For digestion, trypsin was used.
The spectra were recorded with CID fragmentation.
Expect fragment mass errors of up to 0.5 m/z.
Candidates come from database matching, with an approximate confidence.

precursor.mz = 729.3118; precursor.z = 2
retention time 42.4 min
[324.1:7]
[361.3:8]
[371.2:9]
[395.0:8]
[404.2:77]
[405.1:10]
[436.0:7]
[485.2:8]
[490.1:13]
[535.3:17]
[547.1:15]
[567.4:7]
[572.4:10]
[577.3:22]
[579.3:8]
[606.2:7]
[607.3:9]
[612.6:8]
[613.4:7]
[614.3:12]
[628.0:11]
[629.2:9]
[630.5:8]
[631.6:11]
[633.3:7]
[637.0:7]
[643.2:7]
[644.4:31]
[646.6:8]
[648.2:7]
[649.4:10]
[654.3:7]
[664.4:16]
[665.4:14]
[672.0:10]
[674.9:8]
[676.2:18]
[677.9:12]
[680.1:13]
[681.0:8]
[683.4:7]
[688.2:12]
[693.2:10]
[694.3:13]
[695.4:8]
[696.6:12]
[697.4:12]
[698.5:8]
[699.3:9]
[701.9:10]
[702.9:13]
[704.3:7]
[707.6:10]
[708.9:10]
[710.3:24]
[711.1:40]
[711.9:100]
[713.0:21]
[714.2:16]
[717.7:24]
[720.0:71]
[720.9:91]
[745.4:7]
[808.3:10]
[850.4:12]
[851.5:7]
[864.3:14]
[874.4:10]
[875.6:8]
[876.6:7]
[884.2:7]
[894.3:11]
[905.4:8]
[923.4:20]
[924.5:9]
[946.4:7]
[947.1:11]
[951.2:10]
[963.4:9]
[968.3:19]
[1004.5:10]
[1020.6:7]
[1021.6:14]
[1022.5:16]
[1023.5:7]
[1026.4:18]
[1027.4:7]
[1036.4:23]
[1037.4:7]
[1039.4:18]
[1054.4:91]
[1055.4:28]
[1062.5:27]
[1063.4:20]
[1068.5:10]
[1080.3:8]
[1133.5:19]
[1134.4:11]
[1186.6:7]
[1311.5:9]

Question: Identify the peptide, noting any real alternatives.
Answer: AVTFAC[Carbamidomethyl]SDAMPC[Carbamidomethyl]K (confidence 99%)

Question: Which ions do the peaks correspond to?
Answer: 404.2 y3+; 535.3 y4+; 606.2 y5+; 361.3 y6++; 808.3 y7+; 968.3 y8+; 1039.4 y9+; 1186.6 y10+; 644.4 y11++; 490.1 b5+; 923.4 b9+; 1054.4 b10+; 1311.5 b12+; 704.3 y6-NH3+; 633.3 b6-NH3+; 905.4 b9-H2O+; 1036.4 b10-H2O+; 1133.5 b11-H2O+; 1026.4 a10+; 720.0 p-H2O++; 405.1 y3+ M+1; 924.5 b9+ M+1; 1055.4 b10+ M+1; 1134.4 b11-H2O+ M+1